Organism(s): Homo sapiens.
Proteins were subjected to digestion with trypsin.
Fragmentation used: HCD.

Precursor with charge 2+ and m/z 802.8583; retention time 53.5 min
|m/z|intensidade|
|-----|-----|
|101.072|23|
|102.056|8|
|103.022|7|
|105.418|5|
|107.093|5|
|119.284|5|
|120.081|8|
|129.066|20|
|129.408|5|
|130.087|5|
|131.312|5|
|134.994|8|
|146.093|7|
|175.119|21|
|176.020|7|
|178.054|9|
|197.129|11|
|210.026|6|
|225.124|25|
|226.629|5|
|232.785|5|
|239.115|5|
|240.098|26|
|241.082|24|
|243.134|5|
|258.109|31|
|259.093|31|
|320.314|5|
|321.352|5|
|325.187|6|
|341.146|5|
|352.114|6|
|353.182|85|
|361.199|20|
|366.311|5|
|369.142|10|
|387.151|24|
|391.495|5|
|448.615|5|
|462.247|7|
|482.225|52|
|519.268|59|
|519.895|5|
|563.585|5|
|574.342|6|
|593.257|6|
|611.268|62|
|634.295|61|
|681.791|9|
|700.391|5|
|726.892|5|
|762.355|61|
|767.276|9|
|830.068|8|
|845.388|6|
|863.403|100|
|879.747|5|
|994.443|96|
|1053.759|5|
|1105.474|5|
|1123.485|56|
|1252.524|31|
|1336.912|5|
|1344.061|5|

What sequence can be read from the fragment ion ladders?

In neutral form, the 2+ precursor at m/z 802.8583 has a mass of 1603.702 Da.

Here is the y series, read from the C-terminus and starting from water plus a proton (19.018):
y1 175.119: +156.101 = R
y2 361.199: +186.080 = W
y3 462.247: +101.048 = T
y4 519.268: +57.021 = G
y5 634.295: +115.027 = D
y6 762.355: +128.060 = Q
y7 863.403: +101.048 = T
y8 994.443: +131.040 = M
y9 1123.485: +129.042 = E
y10 1252.524: +129.039 = E
Spacing between the final y ion and MH+: 352.19 = a gap that this step does not resolve

Stepping through the b ions from the N-terminus, beginning from a proton (1.007):
b 225.124: +224.117 = a gap that this step does not resolve
b 353.182: +128.058 = Q
b 482.225: +129.043 = E
b 611.268: +129.043 = E

What the steps support is (224.117 Da)QEEMTQDGTWR; they leave the rest open.

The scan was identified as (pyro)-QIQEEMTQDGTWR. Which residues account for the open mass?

224.117 = (pyro)-QI (calculated 224.116)
Its calculated mass is 1603.694 Da, and the precursor gives 1603.702.

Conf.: 0.99
Peak assignments: [(101.072, "immonium Q"), (102.056, "immonium E"), (175.119, "y(1)"), (197.129, "a(2)"), (225.124, "b(2)"), (240.098, "int. QE-H2O"), (241.082, "int. EE-H2O"), (258.109, "int. QE"), (259.093, "int. EE"), (325.187, "a(3)"), (353.182, "b(3)"), (361.199, "y(2)"), (369.142, "int. QEE-H2O"), (387.151, "int. QEE"), (462.247, "y(3)"), (482.225, "b(4)"), (519.268, "y(4)"), (593.257, "b(5)-H2O"), (611.268, "b(5)"), (634.295, "y(5)"), (681.791, "y(11)-H2O 2+"), (762.355, "y(6)"), (845.388, "y(7)-H2O"), (863.403, "y(7)"), (994.443, "y(8)"), (1105.474, "y(9)-H2O"), (1123.485, "y(9)"), (1252.524, "y(10)")]